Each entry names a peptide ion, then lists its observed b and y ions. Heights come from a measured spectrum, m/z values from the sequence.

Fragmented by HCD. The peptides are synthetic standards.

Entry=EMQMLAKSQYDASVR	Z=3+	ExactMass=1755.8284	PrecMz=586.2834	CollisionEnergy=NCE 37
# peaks
175.119	209 = y1
261.090	15 = b2
274.187	43 = y2
361.219	107 = y3
389.149	73 = b3
432.257	525 = y4
527.270	218 = y9²⁺
547.283	364 = y5
562.788	163 = y10²⁺
619.330	71 = y11²⁺
684.851	50 = y12²⁺
710.347	418 = y6
838.405	265 = y7
925.437	999 = y8
1053.532	187 = y9
1124.569	172 = y10
1237.654	43 = y11
END

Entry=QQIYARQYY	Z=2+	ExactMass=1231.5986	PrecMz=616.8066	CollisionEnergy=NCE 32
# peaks
182.081	129 = y1
257.124	167 = b2
345.145	71 = y2
370.208	32 = b3
432.206	14 = y6²⁺
473.203	9 = y3
526.270	93 = b8²⁺
629.304	175 = y4
700.341	508 = y5
760.410	36 = b6
863.405	999 = y6
888.469	21 = b7
976.489	778 = y7
1051.532	11 = b8
1104.547	59 = y8
END

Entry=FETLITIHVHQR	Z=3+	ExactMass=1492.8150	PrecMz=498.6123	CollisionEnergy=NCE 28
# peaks
175.119	48 = y1
270.156	9 = y4²⁺
277.118	356 = b2
303.178	50 = y2
338.686	103 = y5²⁺
378.166	70 = b3
395.228	61 = y6²⁺
440.236	154 = y3
445.751	260 = y7²⁺
491.250	8 = b4
502.293	414 = y8²⁺
539.305	139 = y4
558.835	237 = y9²⁺
596.330	4 = b10²⁺
604.334	34 = b5
609.359	999 = y10²⁺
660.359	4 = b11²⁺
673.881	204 = y11²⁺
676.364	282 = y5
789.448	97 = y6
890.495	197 = y7
1003.580	76 = y8
1116.664	5 = y9
END

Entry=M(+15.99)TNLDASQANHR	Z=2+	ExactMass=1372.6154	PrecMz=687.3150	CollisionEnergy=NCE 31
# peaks
175.119	169 = y1
249.090	663 = b2
312.178	186 = y2
363.133	271 = b3
392.196	32 = y7²⁺
426.221	170 = y3
449.710	32 = y8²⁺
476.217	212 = b4
497.258	276 = y4
506.252	51 = y9²⁺
563.273	189 = y10²⁺
591.244	150 = b5
613.797	79 = y11²⁺
625.316	230 = y5
662.281	45 = b6
712.349	502 = y6
749.313	22 = b7
783.386	687 = y7
877.372	15 = b8
898.413	999 = y8
948.409	16 = b9
1011.497	390 = y9
1125.540	365 = y10
1199.511	21 = b11
1226.587	69 = y11
END

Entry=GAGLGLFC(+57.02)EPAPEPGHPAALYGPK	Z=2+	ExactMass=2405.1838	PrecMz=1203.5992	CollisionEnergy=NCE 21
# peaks
244.166	55 = y2
356.193	31 = b5
464.250	261 = y4
469.277	104 = b6
577.334	111 = y5
616.345	169 = b7
648.372	83 = y6
667.349	66 = y13²⁺
751.394	92 = y15²⁺
776.376	169 = b8
816.461	749 = y8
895.930	136 = y17²⁺
905.419	832 = b9
953.520	44 = y9
969.464	297 = y18²⁺
1002.471	50 = b10
1026.006	125 = y19²⁺
1053.509	43 = b21²⁺
1054.517	327 = y20²⁺
1073.508	522 = b11
1082.020	99 = b22²⁺
1107.595	796 = y11
1111.059	60 = y21²⁺
1130.546	37 = b23²⁺
1139.570	490 = y22²⁺
1175.089	71 = y23²⁺
1299.604	472 = b13
1333.690	573 = y13
1404.727	54 = y14
1501.780	999 = y15
1590.737	213 = b16
1630.822	90 = y16
1937.921	44 = y18
1942.948	43 = b20
END

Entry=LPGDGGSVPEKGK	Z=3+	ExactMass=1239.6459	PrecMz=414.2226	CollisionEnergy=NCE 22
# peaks
147.113	6 = y1
166.618	7 = y3²⁺
204.134	20 = y2
211.144	46 = b2
268.166	3 = b3
279.666	688 = y5²⁺
329.200	18 = y6²⁺
332.229	46 = y3
372.716	3 = y7²⁺
383.193	14 = b4
401.227	3 = y8²⁺
429.738	42 = y9²⁺
440.214	3 = b5
461.272	43 = y4
487.251	23 = y10²⁺
497.235	32 = b6
515.762	317 = y11²⁺
547.777	3 = b12²⁺
558.325	942 = y5
564.288	999 = y12²⁺
584.267	362 = b7
657.393	14 = y6
683.336	87 = b8
744.425	6 = y7
801.446	5 = y8
858.468	9 = y9
909.431	4 = b10
973.495	4 = y10
1030.516	6 = y11
END

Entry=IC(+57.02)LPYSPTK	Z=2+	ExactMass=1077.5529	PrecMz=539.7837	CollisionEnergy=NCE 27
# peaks
147.113	23 = y1
248.160	3 = y2
274.122	651 = b2
345.213	86 = y3
346.684	35 = y6²⁺
387.206	138 = b3
403.226	27 = y7²⁺
432.245	48 = y4
483.242	41 = y8²⁺
595.309	28 = y5
692.361	999 = y6
734.354	2 = b6
805.445	651 = y7
965.476	209 = y8
END